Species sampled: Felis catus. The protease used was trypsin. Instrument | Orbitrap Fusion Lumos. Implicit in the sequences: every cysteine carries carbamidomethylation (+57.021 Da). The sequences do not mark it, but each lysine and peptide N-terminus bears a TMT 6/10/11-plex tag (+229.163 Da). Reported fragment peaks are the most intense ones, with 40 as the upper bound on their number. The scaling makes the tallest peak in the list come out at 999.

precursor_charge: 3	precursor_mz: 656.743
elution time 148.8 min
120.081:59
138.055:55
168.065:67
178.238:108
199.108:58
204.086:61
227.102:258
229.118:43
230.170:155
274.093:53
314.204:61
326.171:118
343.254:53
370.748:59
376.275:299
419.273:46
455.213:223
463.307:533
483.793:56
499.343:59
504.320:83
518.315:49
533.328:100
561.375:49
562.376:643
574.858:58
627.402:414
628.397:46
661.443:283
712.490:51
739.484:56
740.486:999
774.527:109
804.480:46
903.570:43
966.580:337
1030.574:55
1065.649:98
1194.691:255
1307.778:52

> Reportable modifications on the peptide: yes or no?
Modifications to report: none.

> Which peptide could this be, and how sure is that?
VGIQLPEVELVVSK [99%]

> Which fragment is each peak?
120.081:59 unknown
138.055:55 unknown
168.065:67 unknown
178.238:108 unknown
199.108:58 int PE-CO
204.086:61 unknown
227.102:258 int PE
229.118:43 int EV
230.170:155 intact tag
274.093:53 unknown
314.204:61 unknown
326.171:118 int PEV
343.254:53 unknown
370.748:59 unknown
376.275:299 y(1)
419.273:46 unknown
455.213:223 int PEVE
463.307:533 y(2)
483.793:56 unknown
499.343:59 b(3)
504.320:83 unknown
518.315:49 unknown
533.328:100 unknown
561.375:49 unknown
562.376:643 y(3)
574.858:58 unknown
627.402:414 b(4)
628.397:46 unknown
661.443:283 y(4)
712.490:51 a(5)
739.484:56 unknown
740.486:999 b(5)
774.527:109 y(5)
804.480:46 unknown
903.570:43 y(6)
966.580:337 b(7)
1030.574:55 unknown
1065.649:98 b(8)
1194.691:255 b(9)
1307.778:52 b(10)